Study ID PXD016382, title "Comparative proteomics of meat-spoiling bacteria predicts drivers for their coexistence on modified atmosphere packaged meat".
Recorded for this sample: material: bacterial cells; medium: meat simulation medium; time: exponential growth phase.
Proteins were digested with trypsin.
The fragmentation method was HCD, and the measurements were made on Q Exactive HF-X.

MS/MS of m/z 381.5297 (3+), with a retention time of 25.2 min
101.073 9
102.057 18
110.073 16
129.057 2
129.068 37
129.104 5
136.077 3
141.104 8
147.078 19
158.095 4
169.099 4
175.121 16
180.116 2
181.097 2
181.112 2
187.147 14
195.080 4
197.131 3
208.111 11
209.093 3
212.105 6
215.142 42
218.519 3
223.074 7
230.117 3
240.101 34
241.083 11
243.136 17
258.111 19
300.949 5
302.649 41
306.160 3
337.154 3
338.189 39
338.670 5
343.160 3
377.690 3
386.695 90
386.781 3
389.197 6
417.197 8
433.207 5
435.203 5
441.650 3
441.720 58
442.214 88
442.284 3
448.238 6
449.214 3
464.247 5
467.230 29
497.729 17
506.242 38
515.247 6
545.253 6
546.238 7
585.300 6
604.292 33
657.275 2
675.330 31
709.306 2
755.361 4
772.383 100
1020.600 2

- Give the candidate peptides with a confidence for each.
  IEQPAHEYR, very strong

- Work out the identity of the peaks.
  175.12 (y1), 338.19 (y2), 467.23 (y3), 604.29 (y4), 302.65 (y4++), 675.33 (y5), 772.38 (y6), 386.70 (y6++), 515.25 (y8++), 243.14 (b2), 158.10 (y1-NH3), 755.36 (y6-NH3), 377.69 (y6-H2O++), 441.72 (y7-H2O++), 442.21 (y7-NH3++), 506.24 (y8-H2O++), 215.14 (a2), 141.10 (internal-PA-CO), 169.10 (internal-PA), 230.12 (internal-EQ-CO), 240.10 (internal-EQ-H2O), 258.11 (internal-EQ), 306.16 (internal-PAH), 435.20 (internal-PAHE), 101.07 (imm(Q)), 102.06 (imm(E)), 110.07 (imm(H)), 136.08 (imm(Y))

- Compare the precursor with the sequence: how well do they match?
  The calculated value is m/z 381.5245, and the resulting error is +13.7 ppm.

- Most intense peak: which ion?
  The identity of the m/z 772.383 peak is y6: the last 6 residues (PAHEYR), charge 1+.

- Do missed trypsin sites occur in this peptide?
  There are none.